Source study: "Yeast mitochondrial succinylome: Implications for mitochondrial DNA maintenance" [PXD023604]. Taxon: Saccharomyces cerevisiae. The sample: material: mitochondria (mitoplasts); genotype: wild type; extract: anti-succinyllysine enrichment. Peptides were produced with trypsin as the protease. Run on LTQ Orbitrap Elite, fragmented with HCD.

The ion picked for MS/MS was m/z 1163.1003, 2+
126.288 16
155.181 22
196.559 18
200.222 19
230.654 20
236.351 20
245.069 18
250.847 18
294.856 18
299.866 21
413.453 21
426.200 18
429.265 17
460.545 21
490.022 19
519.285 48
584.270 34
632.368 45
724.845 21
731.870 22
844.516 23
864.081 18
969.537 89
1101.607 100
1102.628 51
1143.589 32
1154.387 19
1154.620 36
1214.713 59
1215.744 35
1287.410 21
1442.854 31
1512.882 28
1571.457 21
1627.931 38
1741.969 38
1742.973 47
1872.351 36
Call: ESGNPVNDANLLGAEVLIK[Succinyl]GSK [very low]; else ESGNPVNDANLLGAEVLIKGSK[Succinyl] [very low]
The peaks do not settle the modification site.
Precursor neutral mass: 2324.186 Da
Ion assignments for the leading candidate: y10 1101.607 | y18++ 969.537 | y11 1214.713 | y4 519.285 | y16 iso1 1742.973 | y5 632.368 | y15 1627.931 | y16 1741.969 | b6 584.270 | y14 1512.882 | y7 844.516 | int. PVND 426.200